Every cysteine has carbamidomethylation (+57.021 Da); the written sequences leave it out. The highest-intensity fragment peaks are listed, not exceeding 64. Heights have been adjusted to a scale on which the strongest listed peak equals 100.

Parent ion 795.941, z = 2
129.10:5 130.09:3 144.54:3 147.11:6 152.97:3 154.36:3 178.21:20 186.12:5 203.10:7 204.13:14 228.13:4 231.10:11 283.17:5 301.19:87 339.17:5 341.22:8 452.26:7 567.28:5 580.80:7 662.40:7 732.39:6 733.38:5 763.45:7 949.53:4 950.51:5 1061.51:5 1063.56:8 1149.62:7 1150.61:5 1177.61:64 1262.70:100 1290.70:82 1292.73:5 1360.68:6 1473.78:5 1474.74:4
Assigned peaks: 129.10 = y1-H2O, 130.09 = y1-NH3, 147.11 = y1, 186.12 = y2-H2O, 204.13 = y2, 228.13 = internal NL, 283.17 = y3-H2O, 301.19 = y3, 452.26 = b4, 580.80 = b10-NH3++, 662.40 = b6, 763.45 = b7, 949.53 = b8, 1063.56 = b9, 1149.62 = a10, 1177.61 = b10, 1262.70 = a11, 1290.70 = b11
Best match: RPPTPLTWNNLPGK
Confidence in the match: 99%
Molecular formula: C73H115N21O19 | Monoisotopic mass: 1589.8678 Da | Share of listed intensity explained: 79% | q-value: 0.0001 | Protein match: SUMO-activating enzyme subunit (LOC113497701, A0A7E5VY37) | Organism: Trichoplusia ni | Neutral mass: 1589.867 Da | Residues the ladder does not order: R1-T4, P5-L6

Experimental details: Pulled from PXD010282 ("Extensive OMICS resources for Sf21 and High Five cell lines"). Organisms in this study: Spodoptera frugiperda and Trichoplusia ni. Experimental condition: strain: High Five; material: cells; extract: tryptic peptides, high pH reversed-phase prefractionated; method: MaxQuant Andromeda peak list, HCD FTMS. Protein cleavage by trypsin. Processing: isotope clusters collapsed and converted to charge 1; other peaks left as measured.